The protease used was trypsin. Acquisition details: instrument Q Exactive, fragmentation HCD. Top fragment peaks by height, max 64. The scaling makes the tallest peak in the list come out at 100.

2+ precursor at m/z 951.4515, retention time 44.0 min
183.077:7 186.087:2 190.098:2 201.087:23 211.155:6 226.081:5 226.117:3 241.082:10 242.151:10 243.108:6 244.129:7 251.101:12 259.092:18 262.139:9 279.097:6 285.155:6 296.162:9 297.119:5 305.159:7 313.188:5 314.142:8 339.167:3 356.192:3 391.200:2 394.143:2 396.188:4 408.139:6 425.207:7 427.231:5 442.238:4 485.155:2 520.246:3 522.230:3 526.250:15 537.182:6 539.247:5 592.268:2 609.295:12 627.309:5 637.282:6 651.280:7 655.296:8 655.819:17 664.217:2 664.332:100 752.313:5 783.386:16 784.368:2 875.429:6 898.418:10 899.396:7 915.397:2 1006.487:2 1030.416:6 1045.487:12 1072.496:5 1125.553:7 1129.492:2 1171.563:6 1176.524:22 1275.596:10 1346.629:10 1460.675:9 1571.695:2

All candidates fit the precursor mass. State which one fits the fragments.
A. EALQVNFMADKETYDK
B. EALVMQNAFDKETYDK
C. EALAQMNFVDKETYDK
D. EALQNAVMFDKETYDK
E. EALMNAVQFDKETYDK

Choose D, EALQNAVMFDKETYDK.

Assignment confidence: very strong, 99%
Peak labels:
  183.08 b(2)-H2O
  201.09 b(2)
  244.13 y(2)-H2O
  262.14 y(2)
  285.16 int. NAV
  296.16 b(3)-H2O
  313.19 int. ALQ
  356.19 int. LQN
  391.20 int. FDK
  394.14 int. MFD
  425.21 y(3)
  427.23 int. ALQN
  526.25 y(4)
  539.25 b(5)-NH3
  609.30 b(6)-H2O
  627.31 b(6)
  637.28 y(5)-H2O
  655.30 y(5)
  783.39 y(6)
  898.42 y(7)
  1045.49 y(8)
  1176.52 y(9)
  1275.60 y(10)
  1346.63 y(11)
  1460.68 y(12)
  1571.70 y(13)-NH3